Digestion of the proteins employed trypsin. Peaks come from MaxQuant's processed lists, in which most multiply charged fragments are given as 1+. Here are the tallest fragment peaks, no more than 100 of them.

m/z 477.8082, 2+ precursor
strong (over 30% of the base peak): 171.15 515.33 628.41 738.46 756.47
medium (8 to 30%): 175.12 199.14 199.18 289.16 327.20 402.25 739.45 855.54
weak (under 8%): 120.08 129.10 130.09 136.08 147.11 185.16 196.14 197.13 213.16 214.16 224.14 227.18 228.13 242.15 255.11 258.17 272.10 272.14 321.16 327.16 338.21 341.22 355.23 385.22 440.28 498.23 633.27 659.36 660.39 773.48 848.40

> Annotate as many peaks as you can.
y1 +R 175.12, y2 +N 289.16, y3 +L 402.25, y4 +L 515.33, y4++ 258.17, y5 +L 628.41, y6 +Q 756.47, y7 +V 855.54, b2 +VV 199.14, b3 +Q 327.20, b4 +L 440.28, y2-NH3 272.14, y3-NH3 385.22, y6-NH3 739.45, a2 171.15, internal-LL-CO 199.18, internal-QL-CO 214.16, internal-LL 227.18, internal-VQ 228.13, internal-QL 242.15, internal-QLL 355.23

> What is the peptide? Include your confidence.
VVQLLLNR [secure, 99%]